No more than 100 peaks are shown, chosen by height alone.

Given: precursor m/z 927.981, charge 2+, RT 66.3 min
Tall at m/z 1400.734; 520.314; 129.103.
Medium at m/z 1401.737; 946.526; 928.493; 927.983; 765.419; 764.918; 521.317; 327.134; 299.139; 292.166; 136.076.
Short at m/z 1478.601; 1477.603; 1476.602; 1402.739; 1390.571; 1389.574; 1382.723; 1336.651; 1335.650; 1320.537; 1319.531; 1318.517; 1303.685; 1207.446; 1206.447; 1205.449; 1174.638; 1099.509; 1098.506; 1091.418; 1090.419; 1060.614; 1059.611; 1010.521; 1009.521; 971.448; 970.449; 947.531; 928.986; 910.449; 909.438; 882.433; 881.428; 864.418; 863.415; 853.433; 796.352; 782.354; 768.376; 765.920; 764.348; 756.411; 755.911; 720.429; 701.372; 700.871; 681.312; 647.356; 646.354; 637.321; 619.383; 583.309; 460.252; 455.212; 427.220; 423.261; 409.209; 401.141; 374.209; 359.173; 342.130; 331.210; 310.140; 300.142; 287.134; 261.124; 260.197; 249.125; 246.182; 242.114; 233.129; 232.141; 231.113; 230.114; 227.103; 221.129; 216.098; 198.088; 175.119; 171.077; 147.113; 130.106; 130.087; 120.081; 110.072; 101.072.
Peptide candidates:
* YYKPEDLPETVPYLK, 0.99
Modifications: none; Elemental formula: C89H131N17O26; Monoisotopic mass: 1853.9451 Da; Explained intensity: 73%; Bond coverage: 12 of 14; Source protein: RNA/RNP complex-1-interacting phosphatase (DUSP11, O75319); Species: Homo sapiens; Observed mass: 1853.947 Da
Peak labels: y1-H2O 129.103 | y4 520.314 | y12 1400.734 | a2 299.139 | y12 M+1 1401.737 | y13 2+ 764.918 | immonium Y 136.076 | y8 946.526 | y13 2+ M+1 765.419 | int YK 292.166 | prec 2+ 927.983 | y4 M+1 521.317 | b2 327.134 | int PY 261.124 | y8 M+1 947.531 | y2 260.197 | y1 147.113 | y12 M+2 1402.739 | int PEDL 455.212 | y9 1059.611 | y1-H2O M+1 130.106 | b11 1335.650 | int PED 342.130 | int PYL 374.209 | int PETV 427.220 | y13 2+ M+2 765.920 | b7 909.438 | y1-NH3 130.087 | a2 M+1 300.142 | y12 2+ 700.871 | int PY-CO 233.129 | y9 M+1 1060.614 | y10 1174.638 | y5 619.383 | y6 720.429 | y13-NH3 2+ 756.411 | b6 796.352 | y12 2+ M+1 701.372 | y3 423.261 | int PE 227.103 | y11 1303.685 | b11 M+1 1336.651 | int PEDLPE 681.312 | y13-H2O 2+ 755.911 | y12-H2O 1382.723

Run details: Biological source: Homo sapiens. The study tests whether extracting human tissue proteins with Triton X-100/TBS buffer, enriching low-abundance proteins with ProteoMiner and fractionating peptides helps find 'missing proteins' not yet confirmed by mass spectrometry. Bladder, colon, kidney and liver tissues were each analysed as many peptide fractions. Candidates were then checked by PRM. Sample details: material: bladder tissue; method: LC-MS/MS, Q Exactive HF. Protease for the digest: trypsin. MS/MS fragmentation: HCD.